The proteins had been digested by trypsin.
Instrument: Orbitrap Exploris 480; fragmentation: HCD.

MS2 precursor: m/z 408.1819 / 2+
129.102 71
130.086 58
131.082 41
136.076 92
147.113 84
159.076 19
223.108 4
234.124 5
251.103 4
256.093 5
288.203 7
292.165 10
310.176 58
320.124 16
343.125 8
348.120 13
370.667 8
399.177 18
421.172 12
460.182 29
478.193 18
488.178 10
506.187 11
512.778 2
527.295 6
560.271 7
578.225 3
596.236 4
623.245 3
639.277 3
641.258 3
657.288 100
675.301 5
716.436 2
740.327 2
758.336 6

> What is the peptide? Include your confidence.
GTN(-17.03)SYYK, 90%

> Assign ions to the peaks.
129.102: y1-H2O
130.086: y1-NH3
131.082: a2
136.076: Imm-Y
147.113: y1
159.076: b2
223.108: SY-CO internal
251.103: SY internal
256.093: b3
292.165: y2-H2O
310.176: y2
343.125: b4
348.120: N(-17.03)SY internal
370.667: y6-H2O²⁺
399.177: precursor-H2O²⁺
478.193: a5
488.178: b5-H2O
506.187: b5
560.271: y4
639.277: y5-H2O
657.288: y5
740.327: y6-H2O
758.336: y6

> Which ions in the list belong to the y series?
y1, y2, y4, y5 and y6.

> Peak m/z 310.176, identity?
Peak m/z 310.176 -> y2: the last 2 residues (YK), charge 1+.